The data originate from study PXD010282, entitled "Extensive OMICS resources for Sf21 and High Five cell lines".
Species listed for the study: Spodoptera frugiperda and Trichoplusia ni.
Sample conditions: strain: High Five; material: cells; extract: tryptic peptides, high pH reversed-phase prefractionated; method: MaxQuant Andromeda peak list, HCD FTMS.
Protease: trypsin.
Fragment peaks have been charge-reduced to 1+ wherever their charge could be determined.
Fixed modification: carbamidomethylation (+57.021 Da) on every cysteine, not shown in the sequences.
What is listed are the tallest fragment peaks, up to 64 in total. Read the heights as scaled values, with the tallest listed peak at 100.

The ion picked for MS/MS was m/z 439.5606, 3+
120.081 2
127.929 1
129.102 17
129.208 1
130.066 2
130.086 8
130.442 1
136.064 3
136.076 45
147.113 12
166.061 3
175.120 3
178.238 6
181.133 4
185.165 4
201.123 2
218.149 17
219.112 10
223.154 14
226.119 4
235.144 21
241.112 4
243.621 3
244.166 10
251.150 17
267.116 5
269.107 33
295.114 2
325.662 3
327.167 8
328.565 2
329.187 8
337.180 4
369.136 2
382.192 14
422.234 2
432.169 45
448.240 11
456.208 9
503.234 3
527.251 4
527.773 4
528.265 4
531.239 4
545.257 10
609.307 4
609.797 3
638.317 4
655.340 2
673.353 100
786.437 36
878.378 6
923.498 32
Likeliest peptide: VYMHLPQTEAK (firm, 99%)
Modified residues: none
Theoretical neutral mass: 1315.6595 Da
Intensity explained: 85%
Bond coverage: 8 of 10
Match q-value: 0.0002
Peaks accounted for: 147.113 (y(1)) | 218.149 (y(2)) | 448.240 (y(4)) | 673.353 (y(6)) | 337.180 (y(6)^2) | 786.437 (y(7)) | 923.498 (y(8)) | 527.773 (y(9)^2) | 609.307 (y(10)^2) | 531.239 (b(4)) | 129.102 (y(1)-H2O) | 130.086 (y(1)-NH3) | 201.123 (y(2)-NH3) | 329.187 (y(3)-H2O) | 655.340 (y(6)-H2O) | 235.144 (a(2)) | 223.154 (int HL-CO) | 226.119 (int PQ) | 241.112 (int MH-CO) | 251.150 (int HL) | 267.116 (int YM-CO) | 269.107 (int MH) | 295.114 (int YM) | 327.167 (int PQT) | 382.192 (int MHL) | 432.169 (int YMH) | 456.208 (int PQTE) | 545.257 (int YMHL) | 136.076 (immonium Y)